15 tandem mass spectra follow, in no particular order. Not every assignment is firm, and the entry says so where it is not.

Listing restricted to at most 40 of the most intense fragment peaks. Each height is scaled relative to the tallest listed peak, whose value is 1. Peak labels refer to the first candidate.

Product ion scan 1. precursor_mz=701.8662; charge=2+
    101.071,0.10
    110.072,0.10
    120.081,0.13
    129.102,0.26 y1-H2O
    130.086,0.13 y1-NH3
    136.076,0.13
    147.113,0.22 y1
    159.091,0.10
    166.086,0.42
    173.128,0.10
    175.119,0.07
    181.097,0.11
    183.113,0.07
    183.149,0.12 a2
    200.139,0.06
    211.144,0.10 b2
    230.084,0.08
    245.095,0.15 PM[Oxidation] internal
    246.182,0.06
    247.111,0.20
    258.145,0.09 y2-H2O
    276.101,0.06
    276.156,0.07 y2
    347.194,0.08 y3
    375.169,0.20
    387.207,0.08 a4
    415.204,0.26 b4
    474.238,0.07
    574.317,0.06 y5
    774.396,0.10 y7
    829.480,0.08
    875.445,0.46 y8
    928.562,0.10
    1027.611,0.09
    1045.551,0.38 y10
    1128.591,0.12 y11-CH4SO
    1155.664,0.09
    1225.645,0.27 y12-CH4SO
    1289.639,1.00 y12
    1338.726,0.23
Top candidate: LPM[Oxidation]GITAENLAEK, very strong
Formula: C60H103N15O21S
Precursor mass error: +0.3 ppm
Backbone bonds with an ion: 10 of 12

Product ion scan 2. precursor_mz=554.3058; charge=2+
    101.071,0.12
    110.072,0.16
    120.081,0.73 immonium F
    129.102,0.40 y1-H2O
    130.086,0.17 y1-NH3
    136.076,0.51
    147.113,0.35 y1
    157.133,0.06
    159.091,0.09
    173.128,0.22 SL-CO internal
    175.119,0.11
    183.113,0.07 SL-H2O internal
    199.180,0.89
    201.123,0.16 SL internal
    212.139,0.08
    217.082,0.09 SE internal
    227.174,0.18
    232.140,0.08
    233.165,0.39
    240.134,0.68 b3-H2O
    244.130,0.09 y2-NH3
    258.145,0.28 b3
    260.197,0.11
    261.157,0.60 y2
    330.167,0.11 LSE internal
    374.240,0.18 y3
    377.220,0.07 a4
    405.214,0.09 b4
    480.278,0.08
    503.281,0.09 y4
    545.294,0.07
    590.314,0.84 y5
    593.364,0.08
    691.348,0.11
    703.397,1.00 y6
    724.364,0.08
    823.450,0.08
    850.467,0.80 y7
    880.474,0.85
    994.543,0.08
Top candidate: GSLFLSELNK, very strong
Formula: C50H82N12O16
Precursor mass error: -0.1 ppm
Backbone bonds with an ion: 7 of 9

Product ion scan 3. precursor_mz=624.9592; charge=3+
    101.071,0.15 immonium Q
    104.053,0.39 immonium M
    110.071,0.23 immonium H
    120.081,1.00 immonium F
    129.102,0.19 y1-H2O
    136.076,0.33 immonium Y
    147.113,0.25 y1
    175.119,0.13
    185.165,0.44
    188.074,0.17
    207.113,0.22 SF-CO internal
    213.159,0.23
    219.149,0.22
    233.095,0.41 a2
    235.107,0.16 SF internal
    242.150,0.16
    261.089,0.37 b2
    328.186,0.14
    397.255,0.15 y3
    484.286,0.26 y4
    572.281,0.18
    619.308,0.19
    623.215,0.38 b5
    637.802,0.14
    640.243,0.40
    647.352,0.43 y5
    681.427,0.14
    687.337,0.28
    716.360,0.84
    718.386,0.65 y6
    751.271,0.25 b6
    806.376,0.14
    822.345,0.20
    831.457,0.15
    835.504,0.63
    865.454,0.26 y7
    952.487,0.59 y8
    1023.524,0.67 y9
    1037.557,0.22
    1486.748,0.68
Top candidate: METNM[Oxidation]QVASFAYSHIK, very strong
Formula: C81H125N21O26S2
Precursor mass error: +0.6 ppm
Backbone bonds with an ion: 11 of 15

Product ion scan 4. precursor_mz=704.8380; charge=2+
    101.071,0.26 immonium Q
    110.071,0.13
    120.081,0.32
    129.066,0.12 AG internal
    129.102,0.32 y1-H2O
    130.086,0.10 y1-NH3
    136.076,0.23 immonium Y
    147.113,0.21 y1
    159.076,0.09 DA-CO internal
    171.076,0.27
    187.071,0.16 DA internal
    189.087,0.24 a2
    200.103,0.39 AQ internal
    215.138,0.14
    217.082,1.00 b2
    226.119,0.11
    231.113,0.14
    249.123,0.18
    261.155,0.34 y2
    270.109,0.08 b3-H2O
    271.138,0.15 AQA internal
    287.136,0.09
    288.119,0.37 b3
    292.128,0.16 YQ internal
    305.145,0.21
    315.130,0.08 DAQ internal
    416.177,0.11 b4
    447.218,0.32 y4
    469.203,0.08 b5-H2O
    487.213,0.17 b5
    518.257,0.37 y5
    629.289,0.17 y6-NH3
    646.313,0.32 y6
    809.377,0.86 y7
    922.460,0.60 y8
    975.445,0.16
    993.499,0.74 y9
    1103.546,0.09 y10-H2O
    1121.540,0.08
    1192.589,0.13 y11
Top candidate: TDAQALYQAGENK, very strong
Formula: C59H93N17O23
Precursor mass error: -1.1 ppm
Backbone bonds with an ion: 10 of 12

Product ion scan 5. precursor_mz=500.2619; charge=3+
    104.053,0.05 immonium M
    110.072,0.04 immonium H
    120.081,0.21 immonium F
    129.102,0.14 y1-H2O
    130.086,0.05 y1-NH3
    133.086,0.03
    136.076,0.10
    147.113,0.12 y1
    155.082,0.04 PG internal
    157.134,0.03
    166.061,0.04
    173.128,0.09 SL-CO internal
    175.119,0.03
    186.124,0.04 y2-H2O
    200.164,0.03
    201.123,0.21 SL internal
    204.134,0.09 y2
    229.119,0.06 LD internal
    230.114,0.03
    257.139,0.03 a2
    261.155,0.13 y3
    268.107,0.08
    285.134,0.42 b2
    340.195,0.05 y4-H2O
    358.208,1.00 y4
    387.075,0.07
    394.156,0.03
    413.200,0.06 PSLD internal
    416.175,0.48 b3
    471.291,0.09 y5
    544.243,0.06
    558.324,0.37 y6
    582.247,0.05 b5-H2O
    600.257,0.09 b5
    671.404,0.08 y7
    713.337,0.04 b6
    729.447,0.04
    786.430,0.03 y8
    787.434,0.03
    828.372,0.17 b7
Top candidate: FHMPSLDISLPGGK, very strong
Formula: C68H107N17O19S
Precursor mass error: -0.7 ppm
Backbone bonds with an ion: 11 of 13

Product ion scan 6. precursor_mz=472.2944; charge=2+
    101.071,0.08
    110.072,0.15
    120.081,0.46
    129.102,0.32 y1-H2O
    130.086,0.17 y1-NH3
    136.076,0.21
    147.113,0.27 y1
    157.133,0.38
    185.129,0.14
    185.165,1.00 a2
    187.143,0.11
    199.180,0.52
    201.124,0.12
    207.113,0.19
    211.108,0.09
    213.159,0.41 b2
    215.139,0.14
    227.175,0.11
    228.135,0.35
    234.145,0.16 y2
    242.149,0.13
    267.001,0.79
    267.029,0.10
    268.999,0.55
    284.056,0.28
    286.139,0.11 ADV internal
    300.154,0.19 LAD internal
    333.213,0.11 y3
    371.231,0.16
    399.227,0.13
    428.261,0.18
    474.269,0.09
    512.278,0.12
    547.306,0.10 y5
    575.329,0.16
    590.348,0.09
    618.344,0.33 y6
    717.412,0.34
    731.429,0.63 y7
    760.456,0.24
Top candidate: VLLADVVSK, very strong
Formula: C43H78N10O13
Precursor mass error: -0.8 ppm
Backbone bonds with an ion: 6 of 8

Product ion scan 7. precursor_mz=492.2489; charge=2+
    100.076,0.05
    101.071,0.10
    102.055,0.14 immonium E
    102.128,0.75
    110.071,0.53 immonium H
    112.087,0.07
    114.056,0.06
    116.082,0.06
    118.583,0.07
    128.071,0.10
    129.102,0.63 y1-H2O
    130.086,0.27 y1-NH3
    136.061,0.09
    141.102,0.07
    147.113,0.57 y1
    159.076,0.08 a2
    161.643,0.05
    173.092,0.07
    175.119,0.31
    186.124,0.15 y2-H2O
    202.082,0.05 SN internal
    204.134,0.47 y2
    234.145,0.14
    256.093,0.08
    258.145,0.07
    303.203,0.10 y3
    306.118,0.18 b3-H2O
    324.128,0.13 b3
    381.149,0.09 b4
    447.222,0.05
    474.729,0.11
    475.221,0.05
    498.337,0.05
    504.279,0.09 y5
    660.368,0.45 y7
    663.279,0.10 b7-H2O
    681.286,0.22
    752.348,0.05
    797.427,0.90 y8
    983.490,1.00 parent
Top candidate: GEHGVSNVGK, very strong
Formula: C40H66N14O15
Precursor mass error: +0.0 ppm
Backbone bonds with an ion: 7 of 9

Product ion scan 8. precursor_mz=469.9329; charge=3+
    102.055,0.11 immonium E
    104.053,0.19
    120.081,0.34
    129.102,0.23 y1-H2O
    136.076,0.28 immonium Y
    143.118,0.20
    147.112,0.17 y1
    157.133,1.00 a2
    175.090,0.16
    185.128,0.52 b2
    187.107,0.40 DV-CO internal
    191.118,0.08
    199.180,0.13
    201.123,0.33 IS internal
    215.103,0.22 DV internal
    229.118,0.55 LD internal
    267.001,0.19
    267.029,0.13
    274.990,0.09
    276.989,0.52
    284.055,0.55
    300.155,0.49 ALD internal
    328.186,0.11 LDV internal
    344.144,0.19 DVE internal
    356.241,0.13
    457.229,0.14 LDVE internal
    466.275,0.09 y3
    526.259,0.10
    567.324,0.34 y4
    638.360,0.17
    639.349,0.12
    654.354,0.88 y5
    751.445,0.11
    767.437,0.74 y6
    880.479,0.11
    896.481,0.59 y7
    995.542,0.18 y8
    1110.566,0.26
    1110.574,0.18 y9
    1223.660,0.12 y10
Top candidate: LALDVEISTYRK, very strong
Formula: C63H106N16O20
Precursor mass error: -0.0 ppm
Backbone bonds with an ion: 9 of 11

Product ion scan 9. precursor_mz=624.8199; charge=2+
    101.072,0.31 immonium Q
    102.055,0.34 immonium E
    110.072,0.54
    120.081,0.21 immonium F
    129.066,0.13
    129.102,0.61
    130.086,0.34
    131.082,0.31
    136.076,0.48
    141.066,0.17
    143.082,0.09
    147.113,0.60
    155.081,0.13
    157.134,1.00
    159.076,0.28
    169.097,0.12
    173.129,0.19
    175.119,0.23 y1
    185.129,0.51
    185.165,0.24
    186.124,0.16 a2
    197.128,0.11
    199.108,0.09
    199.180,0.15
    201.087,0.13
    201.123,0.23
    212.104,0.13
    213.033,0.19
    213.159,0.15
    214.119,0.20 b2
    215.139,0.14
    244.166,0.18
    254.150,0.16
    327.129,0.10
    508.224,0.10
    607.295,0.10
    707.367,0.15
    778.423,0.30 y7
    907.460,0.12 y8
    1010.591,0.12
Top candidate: VNQEASFAVQR, strong
Formula: C53H85N17O18
Precursor mass error: -0.5 ppm
Backbone bonds with an ion: 4 of 10

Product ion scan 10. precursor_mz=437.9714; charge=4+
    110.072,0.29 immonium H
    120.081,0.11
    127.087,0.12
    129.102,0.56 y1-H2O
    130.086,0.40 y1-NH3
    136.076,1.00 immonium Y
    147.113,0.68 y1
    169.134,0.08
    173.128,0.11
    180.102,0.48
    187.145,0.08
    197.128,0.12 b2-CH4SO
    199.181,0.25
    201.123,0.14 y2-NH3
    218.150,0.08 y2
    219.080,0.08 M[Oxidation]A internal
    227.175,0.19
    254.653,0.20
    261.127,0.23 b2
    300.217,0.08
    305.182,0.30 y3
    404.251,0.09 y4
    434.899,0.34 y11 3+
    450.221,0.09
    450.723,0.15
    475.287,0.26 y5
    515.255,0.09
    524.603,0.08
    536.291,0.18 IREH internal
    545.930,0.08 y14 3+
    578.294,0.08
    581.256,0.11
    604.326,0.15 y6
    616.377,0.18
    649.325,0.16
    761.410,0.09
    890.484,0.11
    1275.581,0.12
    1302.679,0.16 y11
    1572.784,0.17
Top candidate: IM[Oxidation]ADIREHYEAVSAK, very strong
Formula: C75H121N21O25S
Precursor mass error: +0.1 ppm
Backbone bonds with an ion: 9 of 14

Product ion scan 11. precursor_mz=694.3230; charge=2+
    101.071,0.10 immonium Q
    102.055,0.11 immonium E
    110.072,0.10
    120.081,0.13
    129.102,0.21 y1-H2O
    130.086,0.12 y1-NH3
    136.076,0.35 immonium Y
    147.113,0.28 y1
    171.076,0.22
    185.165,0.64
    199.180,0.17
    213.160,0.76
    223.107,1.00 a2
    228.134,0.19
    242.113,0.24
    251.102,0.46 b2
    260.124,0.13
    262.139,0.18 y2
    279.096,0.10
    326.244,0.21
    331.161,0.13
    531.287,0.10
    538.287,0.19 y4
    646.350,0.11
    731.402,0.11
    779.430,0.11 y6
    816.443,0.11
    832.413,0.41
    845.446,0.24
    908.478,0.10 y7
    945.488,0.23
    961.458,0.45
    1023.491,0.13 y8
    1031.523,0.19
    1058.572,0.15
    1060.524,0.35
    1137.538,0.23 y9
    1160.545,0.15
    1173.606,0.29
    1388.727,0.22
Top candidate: SYNDELQYLDK, very strong
Formula: C61H90N14O23
Precursor mass error: +0.8 ppm
Backbone bonds with an ion: 7 of 10

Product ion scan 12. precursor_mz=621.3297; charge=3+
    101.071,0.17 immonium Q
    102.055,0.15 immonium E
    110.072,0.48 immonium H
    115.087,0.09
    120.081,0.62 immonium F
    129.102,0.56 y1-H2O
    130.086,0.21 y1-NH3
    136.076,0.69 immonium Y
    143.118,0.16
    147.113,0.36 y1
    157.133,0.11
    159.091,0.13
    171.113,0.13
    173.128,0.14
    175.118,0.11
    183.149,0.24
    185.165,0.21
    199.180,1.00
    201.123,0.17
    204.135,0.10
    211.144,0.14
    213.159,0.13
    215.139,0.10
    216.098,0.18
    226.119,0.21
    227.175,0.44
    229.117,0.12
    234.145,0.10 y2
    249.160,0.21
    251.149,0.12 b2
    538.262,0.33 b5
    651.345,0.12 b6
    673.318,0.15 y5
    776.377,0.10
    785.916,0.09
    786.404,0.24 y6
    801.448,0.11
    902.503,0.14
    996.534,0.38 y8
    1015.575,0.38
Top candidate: HLSAEISQPIIFEYSK, very strong
Formula: C86H132N20O26
Precursor mass error: +2.7 ppm
Backbone bonds with an ion: 8 of 15

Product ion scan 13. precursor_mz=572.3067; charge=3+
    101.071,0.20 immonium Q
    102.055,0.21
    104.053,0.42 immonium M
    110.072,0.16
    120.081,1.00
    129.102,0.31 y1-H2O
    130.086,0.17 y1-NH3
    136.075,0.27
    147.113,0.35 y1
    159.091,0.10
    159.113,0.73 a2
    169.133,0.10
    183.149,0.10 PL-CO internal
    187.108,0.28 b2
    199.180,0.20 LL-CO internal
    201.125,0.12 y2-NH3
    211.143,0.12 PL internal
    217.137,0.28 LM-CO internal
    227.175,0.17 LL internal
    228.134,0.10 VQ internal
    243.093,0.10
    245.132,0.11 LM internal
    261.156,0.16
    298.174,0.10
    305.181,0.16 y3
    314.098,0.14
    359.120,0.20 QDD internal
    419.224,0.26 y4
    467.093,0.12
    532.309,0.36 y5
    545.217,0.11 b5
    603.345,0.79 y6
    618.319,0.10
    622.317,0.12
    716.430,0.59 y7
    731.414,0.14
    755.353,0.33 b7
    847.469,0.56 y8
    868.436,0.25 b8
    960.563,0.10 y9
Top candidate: SVQDDPLLMLALNSAK, very strong
Formula: C74H127N19O25S
Precursor mass error: +0.7 ppm
Backbone bonds with an ion: 10 of 15

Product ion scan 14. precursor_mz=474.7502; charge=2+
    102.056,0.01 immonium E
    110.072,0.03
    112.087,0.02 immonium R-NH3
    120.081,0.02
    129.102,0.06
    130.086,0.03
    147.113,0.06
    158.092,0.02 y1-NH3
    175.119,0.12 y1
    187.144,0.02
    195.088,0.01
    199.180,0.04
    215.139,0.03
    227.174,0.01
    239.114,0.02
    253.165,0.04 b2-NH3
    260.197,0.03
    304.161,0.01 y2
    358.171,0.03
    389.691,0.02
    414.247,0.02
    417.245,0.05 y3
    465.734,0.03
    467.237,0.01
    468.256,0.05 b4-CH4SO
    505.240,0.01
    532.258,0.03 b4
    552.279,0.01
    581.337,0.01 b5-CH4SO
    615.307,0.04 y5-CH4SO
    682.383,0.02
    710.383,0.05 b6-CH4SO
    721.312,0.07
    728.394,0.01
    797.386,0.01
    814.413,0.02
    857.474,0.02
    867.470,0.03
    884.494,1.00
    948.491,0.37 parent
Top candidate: LRM[Oxidation]DLER, weak; alternatively IRM[Oxidation]DLER, weak

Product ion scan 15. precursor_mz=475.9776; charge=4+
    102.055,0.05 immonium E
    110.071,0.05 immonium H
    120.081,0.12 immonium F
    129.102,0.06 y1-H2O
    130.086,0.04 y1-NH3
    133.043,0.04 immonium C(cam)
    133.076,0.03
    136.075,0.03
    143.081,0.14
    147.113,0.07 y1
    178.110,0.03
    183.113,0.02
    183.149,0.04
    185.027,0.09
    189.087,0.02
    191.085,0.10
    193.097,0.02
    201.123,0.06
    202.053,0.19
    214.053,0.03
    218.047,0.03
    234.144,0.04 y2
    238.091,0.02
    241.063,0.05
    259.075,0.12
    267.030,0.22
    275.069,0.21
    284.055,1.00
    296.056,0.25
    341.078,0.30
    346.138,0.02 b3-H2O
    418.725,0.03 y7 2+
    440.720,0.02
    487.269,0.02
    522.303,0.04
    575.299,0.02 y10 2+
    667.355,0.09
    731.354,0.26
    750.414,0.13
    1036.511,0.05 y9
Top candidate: FSEVEC[Carbamidomethyl]LAESHQHLSK, strong
Formula: C81H125N23O28S
Precursor mass error: +1.5 ppm
Backbone bonds with an ion: 5 of 15

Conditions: The sample was prepared from Danio rerio. The digest was prepared with trypsin. Note that the instrument was Q Exactive. Where isotope peaks gave a fragment's charge, it was converted to its singly charged m/z.